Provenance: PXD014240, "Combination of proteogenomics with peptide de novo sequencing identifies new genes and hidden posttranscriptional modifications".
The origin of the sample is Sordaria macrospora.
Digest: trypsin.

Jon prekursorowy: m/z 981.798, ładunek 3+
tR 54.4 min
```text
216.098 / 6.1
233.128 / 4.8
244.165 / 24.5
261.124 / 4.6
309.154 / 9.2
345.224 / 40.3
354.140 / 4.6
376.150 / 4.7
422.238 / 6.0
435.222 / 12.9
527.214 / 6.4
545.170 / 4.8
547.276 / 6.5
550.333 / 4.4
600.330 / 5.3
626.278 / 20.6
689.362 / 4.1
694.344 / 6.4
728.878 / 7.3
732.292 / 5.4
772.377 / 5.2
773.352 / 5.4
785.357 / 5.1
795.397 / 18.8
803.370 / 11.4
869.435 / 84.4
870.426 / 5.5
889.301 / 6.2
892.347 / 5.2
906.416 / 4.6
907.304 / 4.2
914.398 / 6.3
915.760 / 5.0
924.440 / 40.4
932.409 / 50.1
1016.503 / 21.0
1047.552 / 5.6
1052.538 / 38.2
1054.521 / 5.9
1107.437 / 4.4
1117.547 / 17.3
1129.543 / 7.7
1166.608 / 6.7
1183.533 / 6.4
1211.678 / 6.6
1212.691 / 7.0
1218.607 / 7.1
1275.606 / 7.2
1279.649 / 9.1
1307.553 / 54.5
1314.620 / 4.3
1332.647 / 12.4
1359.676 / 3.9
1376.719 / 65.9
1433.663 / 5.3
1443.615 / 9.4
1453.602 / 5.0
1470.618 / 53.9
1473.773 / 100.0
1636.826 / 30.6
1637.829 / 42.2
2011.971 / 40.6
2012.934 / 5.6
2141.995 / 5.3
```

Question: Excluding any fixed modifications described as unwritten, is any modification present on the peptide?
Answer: No, there is none to report.

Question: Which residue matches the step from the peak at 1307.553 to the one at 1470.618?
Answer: A residue mass of 163.063, that of tyrosine (Y), matches the observed gap of 163.065.

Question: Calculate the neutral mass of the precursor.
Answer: 2942.372 Da [(m/z − 1.00728) × 3].

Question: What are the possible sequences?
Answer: VTSQYSHEPYDYPPNIKETFSDLGR, 99%

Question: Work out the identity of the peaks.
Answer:
int. SQ	216.098
int. PY-CO	233.128
int. PY	261.124
int. PPN	309.154
y3	345.224
int. SHE	354.140
int. PYD	376.150
int. PPNI	422.238
y5	547.276
int. PPNIK	550.333
y6	694.344
y13-NH3++	728.878
b7-H2O	785.357
y7	795.397
b7	803.370
y8-H2O	906.416
b8-H2O	914.398
y8	924.440
b8	932.409
y9	1052.538
y11	1279.649
b11	1307.553
y12-NH3	1359.676
y12	1376.719
b12-NH3	1453.602
b12	1470.618
y13	1473.773
y14	1636.826
y14 iso1	1637.829
y17	2011.971

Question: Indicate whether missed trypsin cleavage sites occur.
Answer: 1 missed, following K17.

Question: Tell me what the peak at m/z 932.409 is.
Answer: Ion b8 is the peak at m/z 932.409: the first 8 residues (VTSQYSHE), charge 1+.

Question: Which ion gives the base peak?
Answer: Identity of m/z 1473.773: y13 - the last 13 residues (PPNIKETFSDLGR), charge 1+.